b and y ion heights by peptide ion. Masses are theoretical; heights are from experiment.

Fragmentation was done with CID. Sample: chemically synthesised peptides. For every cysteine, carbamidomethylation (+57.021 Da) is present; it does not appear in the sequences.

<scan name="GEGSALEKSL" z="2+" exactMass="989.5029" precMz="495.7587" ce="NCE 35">
<peaks>
  <ion mz="187.0713" rel="37" ion="b(2)"/>
  <ion mz="219.1339" rel="40" ion="y(2)"/>
  <ion mz="244.0928" rel="13" ion="b(3)"/>
  <ion mz="295.1814" rel="2" ion="y(5)²⁺"/>
  <ion mz="331.1248" rel="19" ion="b(4)"/>
  <ion mz="347.2289" rel="63" ion="y(3)"/>
  <ion mz="374.2160" rel="3" ion="y(7)²⁺"/>
  <ion mz="386.6954" rel="1" ion="b(8)²⁺"/>
  <ion mz="402.1619" rel="22" ion="b(5)"/>
  <ion mz="402.7267" rel="45" ion="y(8)²⁺"/>
  <ion mz="430.2114" rel="29" ion="b(9)²⁺"/>
  <ion mz="467.2480" rel="5" ion="y(9)²⁺"/>
  <ion mz="476.2715" rel="79" ion="y(4)"/>
  <ion mz="515.2460" rel="21" ion="b(6)"/>
  <ion mz="589.3555" rel="100" ion="y(5)"/>
  <ion mz="644.2886" rel="35" ion="b(7)"/>
  <ion mz="660.3926" rel="59" ion="y(6)"/>
  <ion mz="747.4247" rel="19" ion="y(7)"/>
  <ion mz="772.3835" rel="62" ion="b(8)"/>
  <ion mz="804.4462" rel="100" ion="y(8)"/>
  <ion mz="859.4156" rel="72" ion="b(9)"/>
  <ion mz="933.4888" rel="1" ion="y(9)"/>
</peaks>
</scan>

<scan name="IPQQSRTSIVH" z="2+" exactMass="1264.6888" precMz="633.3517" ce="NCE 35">
<peaks>
  <ion mz="211.1441" rel="1" ion="b(2)"/>
  <ion mz="255.1452" rel="8" ion="y(2)"/>
  <ion mz="339.2027" rel="1" ion="b(3)"/>
  <ion mz="368.2292" rel="1" ion="y(3)"/>
  <ion mz="400.2247" rel="1" ion="y(7)²⁺"/>
  <ion mz="406.2247" rel="1" ion="b(7)²⁺"/>
  <ion mz="449.7407" rel="8" ion="b(8)²⁺"/>
  <ion mz="455.2613" rel="2" ion="y(4)"/>
  <ion mz="464.2540" rel="1" ion="y(8)²⁺"/>
  <ion mz="467.2613" rel="1" ion="b(4)"/>
  <ion mz="506.2827" rel="8" ion="b(9)²⁺"/>
  <ion mz="528.2833" rel="14" ion="y(9)²⁺"/>
  <ion mz="554.2933" rel="2" ion="b(5)"/>
  <ion mz="555.8170" rel="14" ion="b(10)²⁺"/>
  <ion mz="556.3090" rel="14" ion="y(5)"/>
  <ion mz="576.8096" rel="100" ion="y(10)²⁺"/>
  <ion mz="710.3944" rel="3" ion="b(6)"/>
  <ion mz="712.4100" rel="2" ion="y(6)"/>
  <ion mz="799.4421" rel="6" ion="y(7)"/>
  <ion mz="811.4421" rel="2" ion="b(7)"/>
  <ion mz="898.4741" rel="6" ion="b(8)"/>
  <ion mz="927.5007" rel="7" ion="y(8)"/>
  <ion mz="1011.5582" rel="26" ion="b(9)"/>
  <ion mz="1055.5592" rel="7" ion="y(9)"/>
  <ion mz="1110.6266" rel="74" ion="b(10)"/>
  <ion mz="1152.6119" rel="1" ion="y(10)"/>
</peaks>
</scan>

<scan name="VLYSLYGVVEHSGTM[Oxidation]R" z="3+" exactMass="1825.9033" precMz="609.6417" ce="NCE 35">
<peaks>
  <ion mz="175.1190" rel="1" ion="y(1)"/>
  <ion mz="213.1598" rel="22" ion="b(2)"/>
  <ion mz="284.1314" rel="1" ion="y(5)²⁺"/>
  <ion mz="322.1544" rel="1" ion="y(2)"/>
  <ion mz="352.6609" rel="1" ion="y(6)²⁺"/>
  <ion mz="376.2231" rel="6" ion="b(3)"/>
  <ion mz="417.1822" rel="2" ion="y(7)²⁺"/>
  <ion mz="423.2020" rel="2" ion="y(3)"/>
  <ion mz="463.2551" rel="5" ion="b(4)"/>
  <ion mz="466.7164" rel="9" ion="y(8)²⁺"/>
  <ion mz="480.2235" rel="2" ion="y(4)"/>
  <ion mz="516.2505" rel="8" ion="y(9)²⁺"/>
  <ion mz="544.7613" rel="44" ion="y(10)²⁺"/>
  <ion mz="567.2555" rel="3" ion="y(5)"/>
  <ion mz="576.3392" rel="19" ion="b(5)"/>
  <ion mz="626.2930" rel="100" ion="y(11)²⁺"/>
  <ion mz="630.8348" rel="2" ion="b(11)²⁺"/>
  <ion mz="674.3508" rel="1" ion="b(12)²⁺"/>
  <ion mz="682.8350" rel="28" ion="y(12)²⁺"/>
  <ion mz="702.8615" rel="1" ion="b(13)²⁺"/>
  <ion mz="704.3145" rel="1" ion="y(6)"/>
  <ion mz="739.4025" rel="12" ion="b(6)"/>
  <ion mz="753.3854" rel="1" ion="b(14)²⁺"/>
  <ion mz="796.4240" rel="2" ion="b(7)"/>
  <ion mz="826.9031" rel="14" ion="b(15)²⁺"/>
  <ion mz="833.3571" rel="2" ion="y(7)"/>
  <ion mz="895.4924" rel="2" ion="b(8)"/>
  <ion mz="932.4254" rel="1" ion="y(8)"/>
  <ion mz="994.5608" rel="1" ion="b(9)"/>
  <ion mz="1031.4939" rel="34" ion="y(9)"/>
  <ion mz="1088.5153" rel="1" ion="y(10)"/>
  <ion mz="1123.6034" rel="1" ion="b(10)"/>
</peaks>
</scan>

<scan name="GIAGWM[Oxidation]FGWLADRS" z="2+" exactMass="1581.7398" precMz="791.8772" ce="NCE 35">
<peaks>
  <ion mz="242.1499" rel="1" ion="b(3)"/>
  <ion mz="262.1510" rel="14" ion="y(2)"/>
  <ion mz="299.1714" rel="3" ion="b(4)"/>
  <ion mz="377.1779" rel="27" ion="y(3)"/>
  <ion mz="448.2150" rel="71" ion="y(4)"/>
  <ion mz="476.2378" rel="1" ion="y(8)²⁺"/>
  <ion mz="485.2507" rel="11" ion="b(5)"/>
  <ion mz="549.7555" rel="7" ion="y(9)²⁺"/>
  <ion mz="561.2991" rel="97" ion="y(5)"/>
  <ion mz="632.2861" rel="21" ion="b(6)"/>
  <ion mz="642.7952" rel="23" ion="y(10)²⁺"/>
  <ion mz="671.3058" rel="29" ion="y(11)²⁺"/>
  <ion mz="706.8244" rel="86" ion="y(12)²⁺"/>
  <ion mz="739.3559" rel="58" ion="b(13)²⁺"/>
  <ion mz="747.3784" rel="38" ion="y(6)"/>
  <ion mz="763.3665" rel="16" ion="y(13)²⁺"/>
  <ion mz="779.3545" rel="14" ion="b(7)"/>
  <ion mz="804.3999" rel="68" ion="y(7)"/>
  <ion mz="836.3760" rel="13" ion="b(8)"/>
  <ion mz="951.4683" rel="100" ion="y(8)"/>
  <ion mz="1022.4553" rel="35" ion="b(9)"/>
  <ion mz="1098.5037" rel="72" ion="y(9)"/>
  <ion mz="1135.5393" rel="34" ion="b(10)"/>
  <ion mz="1206.5764" rel="25" ion="b(11)"/>
  <ion mz="1284.5830" rel="12" ion="y(10)"/>
  <ion mz="1321.6034" rel="9" ion="b(12)"/>
  <ion mz="1341.6045" rel="25" ion="y(11)"/>
  <ion mz="1412.6416" rel="9" ion="y(12)"/>
  <ion mz="1477.7045" rel="1" ion="b(13)"/>
</peaks>
</scan>